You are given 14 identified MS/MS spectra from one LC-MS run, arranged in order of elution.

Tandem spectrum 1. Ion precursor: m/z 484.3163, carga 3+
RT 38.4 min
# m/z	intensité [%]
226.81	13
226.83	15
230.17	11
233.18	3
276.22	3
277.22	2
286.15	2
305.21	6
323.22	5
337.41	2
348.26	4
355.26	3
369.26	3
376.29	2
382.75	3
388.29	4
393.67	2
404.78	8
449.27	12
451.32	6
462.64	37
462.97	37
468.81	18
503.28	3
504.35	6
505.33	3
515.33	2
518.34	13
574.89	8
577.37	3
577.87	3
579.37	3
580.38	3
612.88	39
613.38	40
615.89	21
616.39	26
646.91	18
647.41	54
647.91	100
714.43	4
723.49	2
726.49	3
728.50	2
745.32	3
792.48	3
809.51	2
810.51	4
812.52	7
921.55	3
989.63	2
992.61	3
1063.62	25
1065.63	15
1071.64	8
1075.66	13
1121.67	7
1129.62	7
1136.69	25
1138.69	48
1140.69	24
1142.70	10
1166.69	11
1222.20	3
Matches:
1. (tmtpro)-K(tmtpro)AQVIQR, high
Marked peaks:
286.15  y2-NH3+
305.21  cleaved tag
369.26  b1++
404.78  b2++
468.81  b3++
515.33  y4+
518.34  b4++
574.89  b5++
714.43  y6+

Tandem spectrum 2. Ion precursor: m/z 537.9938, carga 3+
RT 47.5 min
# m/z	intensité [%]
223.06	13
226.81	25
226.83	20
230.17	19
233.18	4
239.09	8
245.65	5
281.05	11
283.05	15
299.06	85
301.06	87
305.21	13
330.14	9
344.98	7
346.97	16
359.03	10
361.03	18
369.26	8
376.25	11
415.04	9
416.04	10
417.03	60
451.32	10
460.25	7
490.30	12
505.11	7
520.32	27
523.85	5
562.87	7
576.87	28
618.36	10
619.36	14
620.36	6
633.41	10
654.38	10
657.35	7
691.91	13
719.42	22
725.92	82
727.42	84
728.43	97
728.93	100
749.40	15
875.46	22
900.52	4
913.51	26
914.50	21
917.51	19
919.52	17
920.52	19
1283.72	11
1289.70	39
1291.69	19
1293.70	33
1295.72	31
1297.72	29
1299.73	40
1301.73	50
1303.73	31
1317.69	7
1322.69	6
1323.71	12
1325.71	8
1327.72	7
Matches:
1. (tmtpro)-K(tmtpro)TGGSLLGDR, high
Marked peaks:
305.21  cleaved tag
330.14  y3-NH3+
369.26  b1++
460.25  y4+
520.32  b5++
576.87  b6++
633.41  b7++
719.42  b9++
875.46  y9+

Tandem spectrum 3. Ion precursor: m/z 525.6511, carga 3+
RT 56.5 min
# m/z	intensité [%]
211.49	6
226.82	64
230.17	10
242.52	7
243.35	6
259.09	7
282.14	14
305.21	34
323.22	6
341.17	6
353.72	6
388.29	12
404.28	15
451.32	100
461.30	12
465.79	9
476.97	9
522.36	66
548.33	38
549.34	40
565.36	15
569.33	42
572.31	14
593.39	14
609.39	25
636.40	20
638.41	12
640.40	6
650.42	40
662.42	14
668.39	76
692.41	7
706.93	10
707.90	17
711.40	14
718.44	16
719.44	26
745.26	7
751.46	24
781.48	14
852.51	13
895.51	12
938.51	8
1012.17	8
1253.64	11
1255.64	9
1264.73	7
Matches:
1. (tmtpro)-TYVINASAK(tmtpro), very high
Marked peaks:
305.21  cleaved tag
451.32  y1+
522.36  y2+
569.33  b2+
609.39  y3+
640.40  a3+
668.39  b3+
781.48  b4+

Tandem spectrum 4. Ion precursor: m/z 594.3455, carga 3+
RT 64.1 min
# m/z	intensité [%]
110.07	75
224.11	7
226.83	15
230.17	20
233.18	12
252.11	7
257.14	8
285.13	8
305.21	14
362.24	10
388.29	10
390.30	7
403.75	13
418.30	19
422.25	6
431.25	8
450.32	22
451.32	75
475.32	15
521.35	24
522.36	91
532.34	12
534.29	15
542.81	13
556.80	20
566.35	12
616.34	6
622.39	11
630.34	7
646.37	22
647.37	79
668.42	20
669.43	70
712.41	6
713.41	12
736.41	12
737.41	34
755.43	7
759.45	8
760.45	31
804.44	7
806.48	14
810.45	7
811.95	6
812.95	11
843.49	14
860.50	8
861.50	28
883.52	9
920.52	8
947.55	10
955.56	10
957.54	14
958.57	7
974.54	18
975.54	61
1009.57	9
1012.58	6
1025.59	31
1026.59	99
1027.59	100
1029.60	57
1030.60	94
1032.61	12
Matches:
1. (tmtpro)-INDLTNHFAK(tmtpro), very high
Marked peaks:
110.07  H immonium
224.11  NH-CO internal
252.11  NH internal
257.14  HF-CO internal
285.13  HF internal
305.21  cleaved tag
390.30  a1+
403.75  y4++
418.30  b1+
451.32  y1+
522.36  y2+
532.34  b2+
556.80  b7++
616.34  y8-H2O++
630.34  b8++
647.37  b3+
669.43  y3+
760.45  b4+
806.48  y4+
843.49  b5-H2O+
861.50  b5+
920.52  y5+
947.55  a6+
957.54  b6-H2O+
975.54  b6+

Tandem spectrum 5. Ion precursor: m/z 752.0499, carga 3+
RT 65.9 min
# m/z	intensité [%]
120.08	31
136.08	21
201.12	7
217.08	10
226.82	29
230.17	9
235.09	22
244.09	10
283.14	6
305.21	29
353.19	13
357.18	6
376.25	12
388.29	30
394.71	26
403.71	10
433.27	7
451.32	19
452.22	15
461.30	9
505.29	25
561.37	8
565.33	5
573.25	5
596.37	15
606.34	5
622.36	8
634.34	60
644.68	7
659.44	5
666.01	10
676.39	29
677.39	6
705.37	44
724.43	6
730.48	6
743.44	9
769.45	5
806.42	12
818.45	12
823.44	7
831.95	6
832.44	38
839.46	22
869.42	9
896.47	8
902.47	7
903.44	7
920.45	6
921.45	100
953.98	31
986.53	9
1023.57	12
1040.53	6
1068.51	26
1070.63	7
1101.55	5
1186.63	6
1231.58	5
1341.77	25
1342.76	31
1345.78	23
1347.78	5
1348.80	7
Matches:
1. (tmtpro)-AEEATDFYK(tmtpro)QDLSE, very high
Marked peaks:
120.08  F immonium
136.08  Y immonium
201.12  LS internal
217.08  y2-H2O+
235.09  y2+
244.09  QD internal
305.21  cleaved tag
357.18  QDL internal
376.25  b1+
505.29  b2+
561.37  K(tmtpro)Q internal
573.25  y5-H2O+
596.37  YK(tmtpro) internal
606.34  a3+
634.34  b3+
676.39  K(tmtpro)QD internal
705.37  b4+
724.43  YK(tmtpro)Q internal
743.44  FYK(tmtpro) internal
806.42  b5+
823.44  b9-H2O++
832.44  b9++
839.46  YK(tmtpro)QD internal
896.47  b10++
903.44  b6-H2O+
921.45  b6+
953.98  b11++
1023.57  y6+
1068.51  b7+
1186.63  y7+
1231.58  b8+

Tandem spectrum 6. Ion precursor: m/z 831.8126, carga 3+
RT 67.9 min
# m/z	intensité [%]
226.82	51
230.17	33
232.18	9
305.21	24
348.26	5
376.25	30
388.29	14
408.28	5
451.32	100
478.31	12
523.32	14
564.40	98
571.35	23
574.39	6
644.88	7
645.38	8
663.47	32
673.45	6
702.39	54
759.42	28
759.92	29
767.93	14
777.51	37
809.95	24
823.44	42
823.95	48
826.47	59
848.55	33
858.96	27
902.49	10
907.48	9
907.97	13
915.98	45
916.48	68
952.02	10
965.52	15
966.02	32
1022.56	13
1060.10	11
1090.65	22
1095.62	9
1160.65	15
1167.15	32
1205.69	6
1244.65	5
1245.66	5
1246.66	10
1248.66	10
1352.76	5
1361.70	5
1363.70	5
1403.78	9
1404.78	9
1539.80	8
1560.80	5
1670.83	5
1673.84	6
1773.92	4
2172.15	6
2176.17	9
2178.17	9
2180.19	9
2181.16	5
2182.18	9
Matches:
1. (tmtpro)-AFK(tmtpro)GEFDNQANVLK(tmtpro), very high
Marked peaks:
305.21  cleaved tag
348.26  a1+
376.25  b1+
451.32  y1+
478.31  b3++
523.32  b2+
564.40  y2+
571.35  b5++
644.88  b6++
645.38  b6++ M+1
663.47  y3+
702.39  b7++
759.42  b8++
759.92  b8++ M+1
777.51  y4+
823.44  b9++
823.95  b9++ M+1
848.55  y5+
858.96  b10++
907.48  b11-NH3++
915.98  b11++
916.48  b11++ M+1
965.52  b12++
966.02  b12++ M+1
1090.65  y7+
1205.69  y8+
1352.76  y9+
1403.78  b7+
1404.78  b7+ M+1

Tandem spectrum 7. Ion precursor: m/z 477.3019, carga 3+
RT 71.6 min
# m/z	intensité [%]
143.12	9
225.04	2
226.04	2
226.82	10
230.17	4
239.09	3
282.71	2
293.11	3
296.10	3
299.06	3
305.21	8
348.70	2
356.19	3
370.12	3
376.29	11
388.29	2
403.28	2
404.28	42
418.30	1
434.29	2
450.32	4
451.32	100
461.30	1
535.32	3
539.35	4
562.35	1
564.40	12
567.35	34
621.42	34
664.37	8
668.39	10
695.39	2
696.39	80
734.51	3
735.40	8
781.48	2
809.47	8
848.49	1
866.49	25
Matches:
1. (tmtpro)-VYELGIK(tmtpro), very high
Marked peaks:
282.71  y2++
293.11  YE internal
305.21  cleaved tag
376.29  a1+
404.28  b1+
434.29  y1-NH3+
451.32  y1+
539.35  a2+
564.40  y2+
567.35  b2+
621.42  y3+
668.39  a3+
696.39  b3+
734.51  y4+
781.48  a4+
809.47  b4+
848.49  b5-H2O+
866.49  b5+

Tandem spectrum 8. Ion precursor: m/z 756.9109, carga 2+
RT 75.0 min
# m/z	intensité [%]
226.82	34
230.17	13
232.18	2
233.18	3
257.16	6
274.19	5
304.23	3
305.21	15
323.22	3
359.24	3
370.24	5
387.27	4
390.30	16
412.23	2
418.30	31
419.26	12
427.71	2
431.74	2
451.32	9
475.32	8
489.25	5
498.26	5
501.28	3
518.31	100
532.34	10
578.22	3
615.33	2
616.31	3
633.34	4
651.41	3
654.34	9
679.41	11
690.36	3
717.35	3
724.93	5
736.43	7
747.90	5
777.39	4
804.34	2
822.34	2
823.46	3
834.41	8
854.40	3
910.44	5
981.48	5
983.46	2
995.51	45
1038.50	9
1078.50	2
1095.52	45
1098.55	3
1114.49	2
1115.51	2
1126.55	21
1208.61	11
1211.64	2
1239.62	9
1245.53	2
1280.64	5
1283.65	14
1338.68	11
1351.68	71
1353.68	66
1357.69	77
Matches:
1. (tmtpro)-LGGFGSGDMLVR, very high
Marked peaks:
257.16  y2-NH3+
274.19  y2+
305.21  cleaved tag
370.24  y3-NH3+
387.27  y3+
390.30  a1+
418.30  b1+
475.32  b2+
501.28  y4-NH3+
518.31  y4+
532.34  b3+
615.33  y5-H2O+
616.31  y5-NH3+
633.34  y5+
679.41  b4+
690.36  y6+
736.43  b5+
747.90  precursor-H2O++
777.39  y7+
823.46  b6+
834.41  y8+
981.48  y9+
995.51  b8+
1038.50  y10+
1078.50  y11-NH3+
1095.52  y11+
1098.55  a9+
1126.55  b9+
1211.64  a10+
1239.62  b10+

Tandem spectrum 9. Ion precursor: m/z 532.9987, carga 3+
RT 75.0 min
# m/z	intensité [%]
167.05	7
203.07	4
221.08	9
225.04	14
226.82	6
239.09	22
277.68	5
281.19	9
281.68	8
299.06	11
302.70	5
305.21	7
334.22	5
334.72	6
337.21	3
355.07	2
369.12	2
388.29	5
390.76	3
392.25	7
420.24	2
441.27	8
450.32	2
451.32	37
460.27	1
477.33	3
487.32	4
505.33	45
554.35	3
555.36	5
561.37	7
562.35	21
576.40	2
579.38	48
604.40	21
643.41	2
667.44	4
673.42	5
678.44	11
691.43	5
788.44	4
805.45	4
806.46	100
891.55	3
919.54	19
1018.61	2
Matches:
1. (tmtpro)-SLVSDLVQK(tmtpro), very high
Marked peaks:
203.07  SD internal
281.68  y2-NH3++
305.21  cleaved tag
392.25  b1+
451.32  y1+
477.33  a2+
487.32  b2-H2O+
505.33  b2+
561.37  y2-H2O+
562.35  y2-NH3+
576.40  a3+
579.38  y2+
604.40  b3+
673.42  b4-H2O+
678.44  y3+
691.43  b4+
788.44  b5-H2O+
806.46  b5+
891.55  a6+
919.54  b6+
1018.61  b7+

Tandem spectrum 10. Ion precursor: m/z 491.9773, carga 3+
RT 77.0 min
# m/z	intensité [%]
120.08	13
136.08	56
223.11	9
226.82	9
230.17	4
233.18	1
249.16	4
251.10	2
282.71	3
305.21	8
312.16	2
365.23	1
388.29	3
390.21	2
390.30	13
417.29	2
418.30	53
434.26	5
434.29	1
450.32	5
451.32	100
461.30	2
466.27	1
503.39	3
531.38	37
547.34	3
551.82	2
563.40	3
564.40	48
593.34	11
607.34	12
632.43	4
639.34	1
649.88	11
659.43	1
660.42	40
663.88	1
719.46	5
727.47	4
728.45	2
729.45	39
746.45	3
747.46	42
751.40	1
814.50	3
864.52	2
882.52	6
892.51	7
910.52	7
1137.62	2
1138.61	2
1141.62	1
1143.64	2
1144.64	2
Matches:
1. (tmtpro)-IIESYLK(tmtpro), very high
Marked peaks:
136.08  Y immonium
223.11  SY-CO internal
251.10  SY internal
282.71  y2++
305.21  cleaved tag
390.30  a1+
418.30  b1+
434.29  y1-NH3+
451.32  y1+
503.39  a2+
531.38  b2+
564.40  y2+
632.43  a3+
660.42  b3+
719.46  a4+
727.47  y3+
729.45  b4-H2O+
747.46  b4+
814.50  y4+
882.52  a5+
892.51  b5-H2O+
910.52  b5+

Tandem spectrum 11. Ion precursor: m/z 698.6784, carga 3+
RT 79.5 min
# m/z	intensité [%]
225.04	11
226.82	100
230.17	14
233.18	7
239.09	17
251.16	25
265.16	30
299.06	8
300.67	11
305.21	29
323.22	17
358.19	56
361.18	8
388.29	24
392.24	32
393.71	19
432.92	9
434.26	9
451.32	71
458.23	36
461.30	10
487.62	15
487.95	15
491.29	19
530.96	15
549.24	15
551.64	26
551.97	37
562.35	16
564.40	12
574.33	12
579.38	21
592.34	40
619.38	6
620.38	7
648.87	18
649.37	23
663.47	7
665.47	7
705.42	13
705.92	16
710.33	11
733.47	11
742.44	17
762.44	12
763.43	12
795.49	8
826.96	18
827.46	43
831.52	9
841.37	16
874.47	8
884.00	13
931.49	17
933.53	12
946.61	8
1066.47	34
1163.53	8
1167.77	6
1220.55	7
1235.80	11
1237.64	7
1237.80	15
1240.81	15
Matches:
1. (tmtpro)-WTPGQGPPQMFAMADR, high
Marked peaks:
305.21  cleaved tag
361.18  y3+
491.29  b1+
574.33  b2-H2O+
592.34  b2+
710.33  y6+
841.37  y7+
874.47  b5+
931.49  b6+
1066.47  y9+
1163.53  y10+
1220.55  y11+

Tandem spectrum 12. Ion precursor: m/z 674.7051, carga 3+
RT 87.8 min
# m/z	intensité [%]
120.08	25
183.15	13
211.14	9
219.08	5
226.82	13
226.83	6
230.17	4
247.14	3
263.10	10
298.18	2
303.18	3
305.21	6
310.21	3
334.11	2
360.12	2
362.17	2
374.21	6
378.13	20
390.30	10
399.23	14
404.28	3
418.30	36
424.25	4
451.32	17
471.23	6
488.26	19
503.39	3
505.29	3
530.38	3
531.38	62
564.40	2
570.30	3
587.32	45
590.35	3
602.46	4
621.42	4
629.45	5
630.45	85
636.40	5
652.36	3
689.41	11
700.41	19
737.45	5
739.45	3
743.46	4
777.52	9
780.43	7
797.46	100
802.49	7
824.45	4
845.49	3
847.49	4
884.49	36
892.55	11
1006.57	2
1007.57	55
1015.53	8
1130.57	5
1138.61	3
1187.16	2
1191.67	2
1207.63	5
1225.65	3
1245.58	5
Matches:
1. (tmtpro)-ILVFDDMSPIVNAQR, very high
Marked peaks:
120.08  F immonium
183.15  PI-CO internal
211.14  PI internal
219.08  MS internal
247.14  VF internal
263.10  FD internal
298.18  SPI internal
303.18  y2+
305.21  cleaved tag
310.21  PIV internal
334.11  DMS internal
362.17  VFD internal
374.21  y3+
378.13  FDD internal
390.30  a1+
399.23  y7++
418.30  b1+
424.25  PIVN internal
471.23  y4-NH3+
488.26  y4+
503.39  a2+
531.38  b2+
570.30  y5-NH3+
587.32  y5+
602.46  a3+
630.45  b3+
700.41  y6+
777.52  b4+
780.43  y7-NH3+
797.46  y7+
884.49  y8+
892.55  b5+
1007.57  b6+
1015.53  y9+
1130.57  y10+
1138.61  b7+
1207.63  b8-H2O+
1225.65  b8+
1245.58  y11+

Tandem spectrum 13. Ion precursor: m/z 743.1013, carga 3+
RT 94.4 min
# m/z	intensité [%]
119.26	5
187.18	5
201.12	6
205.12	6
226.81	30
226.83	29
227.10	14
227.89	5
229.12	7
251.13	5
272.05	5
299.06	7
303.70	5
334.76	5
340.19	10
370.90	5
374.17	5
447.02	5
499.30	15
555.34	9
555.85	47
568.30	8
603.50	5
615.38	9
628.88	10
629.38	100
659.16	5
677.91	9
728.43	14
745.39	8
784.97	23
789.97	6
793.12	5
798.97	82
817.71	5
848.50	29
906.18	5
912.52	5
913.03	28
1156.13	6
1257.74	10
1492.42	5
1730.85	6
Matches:
1. (tmtpro)-MK(tmtpro)ELFPEIVEVVSV, very high
Marked peaks:
201.12  VE-CO internal
205.12  y2+
227.10  PE internal
229.12  VE internal
340.19  PEI internal
374.17  FPE internal
499.30  b3++
555.85  b4++
568.30  PEIVE internal
629.38  b5++
677.91  b6++
789.97  b8-H2O++
798.97  b8++
848.50  b9++
913.03  b10++
1257.74  b5+

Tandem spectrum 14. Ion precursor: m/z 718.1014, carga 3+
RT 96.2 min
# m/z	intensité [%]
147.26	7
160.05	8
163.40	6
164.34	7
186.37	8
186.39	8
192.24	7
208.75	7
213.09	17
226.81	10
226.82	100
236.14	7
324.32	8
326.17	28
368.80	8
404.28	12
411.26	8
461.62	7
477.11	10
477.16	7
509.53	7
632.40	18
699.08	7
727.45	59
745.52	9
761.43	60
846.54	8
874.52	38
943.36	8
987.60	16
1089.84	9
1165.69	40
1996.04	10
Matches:
1. (tmtpro)-VVEELIPDLLPLGSVVR, high
Marked peaks:
213.09  PD internal
326.17  IPD internal
404.28  b1+
632.40  b3+
727.45  y7+
761.43  b4+
874.52  b5+
987.60  b6+
1165.69  y11+

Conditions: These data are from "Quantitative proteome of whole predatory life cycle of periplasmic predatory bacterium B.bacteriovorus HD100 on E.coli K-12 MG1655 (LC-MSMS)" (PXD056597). The sample material stems from Bdellovibrio bacteriovorus HD100. The sample: strain: HD100 and K-12 MG1655; material: cell pellet; genotype: wild type; medium: Ca/HEPES buffer. Enzymatic digestion was performed using trypsin. The spectra were recorded on Orbitrap Fusion Lumos.